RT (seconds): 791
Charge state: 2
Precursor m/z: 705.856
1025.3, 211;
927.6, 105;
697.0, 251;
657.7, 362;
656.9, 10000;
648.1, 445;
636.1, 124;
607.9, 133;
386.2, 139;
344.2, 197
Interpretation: [+229.1629]-RPSNVS[+79.9663]QASR
Confidence in the match: 20%
Also possible: [+229.1629]-RPS[+79.9663]NVSQASR (20%); [+229.1629]-RPSNVSQAS[+79.9663]R (20%); anything else (40%)
Neutral mass: 1409.697 Da
Peak labels, assuming the first: 386.2 is b1 | 656.9 is parent-H3PO4²⁺ | 697.0 is parent-H2O²⁺ | 927.6 is y9-H3PO4 | 1025.3 is y9

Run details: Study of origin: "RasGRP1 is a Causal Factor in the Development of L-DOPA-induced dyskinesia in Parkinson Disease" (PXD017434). The sample analysed here came from Mus musculus. Recorded for this sample: material: striatum; treatment: L-DOPA; extract: phosphopeptide enrichment (Fe-NTA). Cleaved with trypsin. MS instrument: Orbitrap Fusion | fragmentation: CID. Fragments were measured at unit resolution, so match them within 0.5 m/z.